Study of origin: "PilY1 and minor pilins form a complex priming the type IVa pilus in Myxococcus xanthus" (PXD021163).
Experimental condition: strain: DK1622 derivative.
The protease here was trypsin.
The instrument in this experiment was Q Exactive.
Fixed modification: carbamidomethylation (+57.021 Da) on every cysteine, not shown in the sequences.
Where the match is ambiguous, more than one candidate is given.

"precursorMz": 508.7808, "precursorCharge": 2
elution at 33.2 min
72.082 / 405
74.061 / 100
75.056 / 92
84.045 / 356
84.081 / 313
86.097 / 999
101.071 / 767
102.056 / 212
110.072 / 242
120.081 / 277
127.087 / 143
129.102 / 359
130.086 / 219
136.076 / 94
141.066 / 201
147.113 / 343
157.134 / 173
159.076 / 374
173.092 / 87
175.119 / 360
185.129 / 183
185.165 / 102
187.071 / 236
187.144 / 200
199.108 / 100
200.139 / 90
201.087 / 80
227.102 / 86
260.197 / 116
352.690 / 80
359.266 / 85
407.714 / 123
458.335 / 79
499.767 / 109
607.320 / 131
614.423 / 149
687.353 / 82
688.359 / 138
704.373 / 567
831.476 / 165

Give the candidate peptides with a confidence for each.
LAQPGFVER
Match confidence: very high, 99%

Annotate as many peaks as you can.
86.097 is imm(L/I), 101.071 is imm(Q), 704.373 is y(6), 72.082 is imm(V), 175.119 is y(1), 84.045 is imm(E-H2O), 120.081 is imm(F), 102.056 is imm(E), 185.129 is b(2), 157.134 is a(2), 607.320 is y(5), 407.714 is y(7)-H2O++, 687.353 is y(6)-NH3, 352.690 is y(6)++

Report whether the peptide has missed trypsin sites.
It has none.

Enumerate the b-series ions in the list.
b2.

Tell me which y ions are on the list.
y1, y5 and y6.